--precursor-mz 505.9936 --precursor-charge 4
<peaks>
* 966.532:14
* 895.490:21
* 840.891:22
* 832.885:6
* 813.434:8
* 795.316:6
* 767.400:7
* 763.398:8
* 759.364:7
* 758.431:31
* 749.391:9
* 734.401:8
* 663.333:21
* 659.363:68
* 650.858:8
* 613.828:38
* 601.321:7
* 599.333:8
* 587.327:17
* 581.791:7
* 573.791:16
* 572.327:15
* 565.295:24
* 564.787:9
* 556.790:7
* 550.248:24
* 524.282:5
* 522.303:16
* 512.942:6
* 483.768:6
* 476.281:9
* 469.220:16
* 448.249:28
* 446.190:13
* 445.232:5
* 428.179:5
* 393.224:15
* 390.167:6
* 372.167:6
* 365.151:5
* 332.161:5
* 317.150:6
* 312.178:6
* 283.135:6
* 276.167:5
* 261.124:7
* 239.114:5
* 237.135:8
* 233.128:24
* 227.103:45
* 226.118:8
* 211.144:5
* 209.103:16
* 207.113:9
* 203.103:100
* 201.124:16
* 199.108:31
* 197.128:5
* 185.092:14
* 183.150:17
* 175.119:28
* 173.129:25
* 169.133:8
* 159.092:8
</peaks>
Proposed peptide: DKDSFSDPYAHVSFLHR - very high, 99%
Mods: none
Monoisotopic mass: 2019.9439 Da
Precursor error: +0.7 ppm
Cleavages seen: 10 of 16
Species: Mus musculus
Order not shown by the fragments: D1-S4, F5-D7, F14-L15
Fragment assignments:
- y1+, 175.119
- b2-H2O+, 226.118
- b2-NH3+, 227.103
- y2+, 312.178
- internal PYA, 332.161
- internal YAH, 372.167
- b4-H2O+, 428.179
- b4+, 446.190
- y7++, 448.249
- internal PYAH, 469.220
- y8++, 483.768
- y9-NH3++, 556.790
- y9++, 565.295
- y4+, 572.327
- y10++, 613.828
- y5+, 659.363
- y6+, 758.431
- b7+, 795.316
- y7+, 895.490
- y8+, 966.532

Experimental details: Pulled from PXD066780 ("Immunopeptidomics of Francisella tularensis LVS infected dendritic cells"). There was no protease digestion in this experiment. Instrument used: Q Exactive.